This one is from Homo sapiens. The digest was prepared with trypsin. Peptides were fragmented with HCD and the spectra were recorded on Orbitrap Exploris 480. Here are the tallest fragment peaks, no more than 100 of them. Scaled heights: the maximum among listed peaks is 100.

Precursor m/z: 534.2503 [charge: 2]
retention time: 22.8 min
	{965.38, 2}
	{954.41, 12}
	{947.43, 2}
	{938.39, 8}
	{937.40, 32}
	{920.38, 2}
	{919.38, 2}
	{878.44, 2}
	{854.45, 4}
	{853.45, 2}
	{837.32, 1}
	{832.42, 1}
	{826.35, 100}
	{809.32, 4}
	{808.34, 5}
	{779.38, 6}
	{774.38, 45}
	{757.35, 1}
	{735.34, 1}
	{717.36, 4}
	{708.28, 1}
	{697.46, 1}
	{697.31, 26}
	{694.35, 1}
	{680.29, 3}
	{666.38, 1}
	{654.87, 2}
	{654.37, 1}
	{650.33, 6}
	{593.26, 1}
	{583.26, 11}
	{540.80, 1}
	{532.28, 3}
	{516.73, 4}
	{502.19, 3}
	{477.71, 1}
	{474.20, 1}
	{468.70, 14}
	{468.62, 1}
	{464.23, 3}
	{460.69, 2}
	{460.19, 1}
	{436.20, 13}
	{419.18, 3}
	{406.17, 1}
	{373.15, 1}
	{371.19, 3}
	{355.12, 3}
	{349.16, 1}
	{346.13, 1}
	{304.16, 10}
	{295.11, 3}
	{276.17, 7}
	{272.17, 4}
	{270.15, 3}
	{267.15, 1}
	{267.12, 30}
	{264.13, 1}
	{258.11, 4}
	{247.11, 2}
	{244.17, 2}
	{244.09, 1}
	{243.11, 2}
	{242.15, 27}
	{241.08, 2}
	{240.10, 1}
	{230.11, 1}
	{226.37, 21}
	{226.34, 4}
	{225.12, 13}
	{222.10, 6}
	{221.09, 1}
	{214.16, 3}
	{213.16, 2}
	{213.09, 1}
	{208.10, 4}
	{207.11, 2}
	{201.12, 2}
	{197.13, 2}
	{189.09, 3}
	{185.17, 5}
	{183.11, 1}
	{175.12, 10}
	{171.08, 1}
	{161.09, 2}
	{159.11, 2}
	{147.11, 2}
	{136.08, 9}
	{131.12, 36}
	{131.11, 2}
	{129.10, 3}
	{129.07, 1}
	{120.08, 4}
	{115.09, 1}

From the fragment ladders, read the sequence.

A neutral mass of 1066.486 Da follows from the precursor at m/z 534.2503 with charge 2+.

y series, read from the C-terminus, starting from water plus a proton (19.018):
y1 175.12: +156.10 = R
y2 276.17: +101.05 = T
y3 436.20: +160.03 = C(+57.02)
y4 583.26: +147.06 = F
y5 697.31: +114.05 = N
y6 826.35: +129.04 = E
y7 954.41: +128.06 = Q
How far from the last y ion to MH+? 113.08 = L/I

Start at 1.007 (a proton) and follow the b series from the N-terminus:
b2 242.15: +241.14 = possibly L/I + Q (order not shown)
b3 371.19: +129.04 = E

The sequence assigned to this spectrum is LQENFC[Carbamidomethyl]TR, and its computed mass is 1066.487 Da. The ladders do not distinguish L from I.

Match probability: 99%
Matched peaks:
m/z 120.08: immonium F
m/z 175.12: y1
m/z 214.16: a2
m/z 225.12: b2-NH3
m/z 230.11: int(QE-CO)
m/z 240.10: int(QE-H2O)
m/z 242.15: b2
m/z 244.09: int(EN)
m/z 258.11: int(QE)
m/z 276.17: y2
m/z 349.16: y5++
m/z 371.19: b3
m/z 436.20: y3
m/z 468.70: y7-H2O++
m/z 477.71: y7++
m/z 583.26: y4
m/z 680.29: y5-NH3
m/z 697.31: y5
m/z 808.34: y6-H2O
m/z 809.32: y6-NH3
m/z 826.35: y6
m/z 954.41: y7